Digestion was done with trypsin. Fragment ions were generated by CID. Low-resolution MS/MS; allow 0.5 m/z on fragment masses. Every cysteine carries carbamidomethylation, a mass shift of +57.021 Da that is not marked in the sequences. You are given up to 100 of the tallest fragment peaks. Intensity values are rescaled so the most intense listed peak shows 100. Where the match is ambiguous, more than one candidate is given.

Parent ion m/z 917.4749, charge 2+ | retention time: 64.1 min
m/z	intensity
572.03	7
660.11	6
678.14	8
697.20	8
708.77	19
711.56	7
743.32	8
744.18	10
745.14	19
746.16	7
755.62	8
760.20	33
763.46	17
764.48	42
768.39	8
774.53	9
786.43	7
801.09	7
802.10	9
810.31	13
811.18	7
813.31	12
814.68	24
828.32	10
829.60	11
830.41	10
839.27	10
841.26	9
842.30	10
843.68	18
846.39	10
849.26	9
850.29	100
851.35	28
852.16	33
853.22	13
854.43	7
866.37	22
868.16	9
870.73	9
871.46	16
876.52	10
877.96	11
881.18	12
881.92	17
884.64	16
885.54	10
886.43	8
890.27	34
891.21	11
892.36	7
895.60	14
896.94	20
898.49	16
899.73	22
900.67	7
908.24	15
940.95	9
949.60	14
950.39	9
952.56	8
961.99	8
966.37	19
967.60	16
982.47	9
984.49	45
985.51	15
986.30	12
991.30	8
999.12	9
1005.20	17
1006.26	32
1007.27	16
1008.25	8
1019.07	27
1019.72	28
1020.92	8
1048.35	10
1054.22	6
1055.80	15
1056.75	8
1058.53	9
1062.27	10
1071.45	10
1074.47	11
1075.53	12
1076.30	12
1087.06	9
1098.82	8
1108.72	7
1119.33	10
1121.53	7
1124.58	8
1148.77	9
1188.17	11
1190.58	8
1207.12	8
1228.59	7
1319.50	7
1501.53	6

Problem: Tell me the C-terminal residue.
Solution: It is lysine (K).

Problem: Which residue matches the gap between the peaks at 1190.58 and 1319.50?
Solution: Subtraction gives 128.92, which matches the residue mass of glutamate (E) (129.04).

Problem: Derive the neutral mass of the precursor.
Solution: 1832.935 Da, from (m/z − 1.00728) × 2.

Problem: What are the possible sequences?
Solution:
- TIQTAEALGVPYEQWK (confidence 99%)

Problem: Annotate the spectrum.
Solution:
850.29: y6
984.49: b10
1006.26: y8
851.35: y6 isotope
966.37: b10-H2O
1007.27: y8 isotope
908.24: prec-H2O(2+)
985.51: b10 isotope
810.31: b8-H2O or y14(2+)
1119.33: y9
828.32: b8
697.20: b7-H2O
1190.58: y10
1319.50: y11
1501.53: b14

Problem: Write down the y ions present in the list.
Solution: y6, y8, y9, y10 and y11.

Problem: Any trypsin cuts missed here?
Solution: No, none.